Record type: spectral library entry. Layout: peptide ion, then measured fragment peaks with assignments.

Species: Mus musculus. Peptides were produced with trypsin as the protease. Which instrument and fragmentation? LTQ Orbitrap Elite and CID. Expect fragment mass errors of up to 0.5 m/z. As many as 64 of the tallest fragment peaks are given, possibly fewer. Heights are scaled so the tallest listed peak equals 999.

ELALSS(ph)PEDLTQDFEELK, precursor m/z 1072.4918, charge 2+
518.29 72 y4
583.37 52 b6-H3PO4
665.40 98 y5
780.38 171 y6
781.31 74 y6 13C
801.47 72
859.41 93 y14++
893.63 81
907.40 98 b8
908.48 117 y7
909.46 59 y7 13C
915.76 121
916.51 101
941.76 82
942.58 54
951.20 144
951.90 147 y16++
958.05 79
966.98 81
975.29 268
975.95 259
996.27 53
1004.38 53 b9-H2O
1005.64 248
1006.69 168
1008.38 70
1009.45 352 y8
1010.51 176 y8 13C
1011.57 70
1014.71 792
1015.53 335
1019.39 51
1022.52 74 b9
1023.59 254 prec-H3PO4++
1024.55 999
1025.51 62
1037.41 60 b10-H3PO4
1038.30 79
1039.44 88
1040.48 79
1046.59 67
1048.72 103
1049.56 51
1053.38 95
1054.58 254
1056.00 53
1122.54 118 y9
1123.50 61 y9 13C
1237.58 119 y10
1239.50 60
1317.26 68
1348.78 109
1349.88 70
1463.59 278 y12
1464.60 202 y12 13C
1465.57 79
1584.69 80
1585.68 58
1601.55 82
1602.66 69
1630.63 104 y13
1631.60 64 y13 13C
1717.60 100 y14
1718.70 114 y14 13C
How sure: strong
Next best: ELALS(ph)SPEDLTQDFEELK (very weak)

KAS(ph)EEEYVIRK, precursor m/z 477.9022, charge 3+
258.23 10
339.82 91 y5++
404.39 28 y6++
405.72 15
416.33 60 y3
417.37 15 y3 13C
428.43 17
429.51 19
439.70 261
440.44 38
445.45 999 prec-H3PO4+++
446.38 52
451.46 12
457.00 11
459.54 12
460.24 20
461.22 13
466.22 25
468.56 51
469.40 33
472.26 12
515.40 28 y4
516.35 12
533.47 36 y8++
567.96 23 y9-H3PO4++
569.95 13
603.48 83 y10-H3PO4++
604.30 19
616.94 36 y9++
617.89 11
625.26 12
643.50 36
652.20 19
652.93 20
737.25 12
754.25 38 b6
917.28 15
How sure: very strong

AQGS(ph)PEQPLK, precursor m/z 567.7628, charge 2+
200.00 54 b2
322.77 28
326.08 74 b4-H3PO4
338.02 26
354.70 160
357.14 163 y3
358.16 22 y3 13C
394.56 35
433.79 124
447.75 148
456.83 43
468.33 24
470.21 101
479.23 28
482.60 32
483.28 31
485.26 33 y4
496.52 50
501.41 34
509.86 111
510.82 26
518.77 999 prec-H3PO4++
519.74 38
523.25 35
524.22 22
528.43 113
529.33 45
532.18 48 y9++
534.54 554
535.38 269
536.31 29
541.36 25
542.21 46
543.34 40
544.44 30
549.01 83
550.26 296
552.30 44 b6-H3PO4
555.03 125
556.00 39
556.81 34
557.87 66
558.89 193 prec-H2O++
559.62 29
634.60 22
644.38 27
650.16 28 b6
655.38 34
665.16 29
680.21 92 b7-H3PO4
681.15 31 b7-H3PO4 13C
708.22 107
709.25 45
711.30 119 y6
712.31 42 y6 13C
778.06 67
788.21 32
797.41 62
837.36 24 y8-H3PO4
935.35 217 y8
936.37 76 y8 13C
964.31 23
988.28 29 b9
992.31 31
How sure: very strong